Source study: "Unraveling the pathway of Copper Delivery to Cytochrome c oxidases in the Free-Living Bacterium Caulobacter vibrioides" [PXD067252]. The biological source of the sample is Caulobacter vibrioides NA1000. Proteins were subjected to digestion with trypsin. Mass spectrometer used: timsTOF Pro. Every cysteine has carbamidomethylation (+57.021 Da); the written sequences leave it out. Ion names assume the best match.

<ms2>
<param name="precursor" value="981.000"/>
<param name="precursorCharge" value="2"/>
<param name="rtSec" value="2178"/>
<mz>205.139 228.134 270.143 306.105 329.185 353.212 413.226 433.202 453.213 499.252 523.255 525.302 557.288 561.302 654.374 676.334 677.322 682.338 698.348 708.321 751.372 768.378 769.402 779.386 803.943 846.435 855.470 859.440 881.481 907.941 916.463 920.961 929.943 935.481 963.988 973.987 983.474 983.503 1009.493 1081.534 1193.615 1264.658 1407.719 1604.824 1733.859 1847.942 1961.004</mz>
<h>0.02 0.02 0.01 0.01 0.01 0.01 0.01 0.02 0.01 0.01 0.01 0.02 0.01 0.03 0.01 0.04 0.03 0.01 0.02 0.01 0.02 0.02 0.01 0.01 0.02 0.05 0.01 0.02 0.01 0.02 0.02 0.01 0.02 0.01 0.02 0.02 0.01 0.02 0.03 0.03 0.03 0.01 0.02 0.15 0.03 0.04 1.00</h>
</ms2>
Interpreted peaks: 228.134 -> b2; 270.143 -> int(PTA); 329.185 -> a3; 433.202 -> y4; 525.302 -> int(PTAAAL); 561.302 -> y5; 676.334 -> y6; 751.372 -> b8-NH3; 768.378 -> b8; 846.435 -> y8; 881.481 -> b9; 907.941 -> b18++; 935.481 -> b10-NH3; 1009.493 -> y9; 1193.615 -> y11; 1264.658 -> y12; 1604.824 -> y16; 1733.859 -> y17; 1847.942 -> y18; 1961.004 -> precursor
Top hit: INEPTAAALAYGLDKNDGK
Match probability: 99%
Chemical formula: C85H137N23O30 | Matched intensity: 79% | Bond coverage: 12 of 18 | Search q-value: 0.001 | From protein: Chaperone protein DnaK (dnaK, P20442) | Neutral mass: 1959.985 Da | Peptide ends: one end was not made by the enzyme | Stretches of unproven order: P4-A7, G12-L13, N16-G18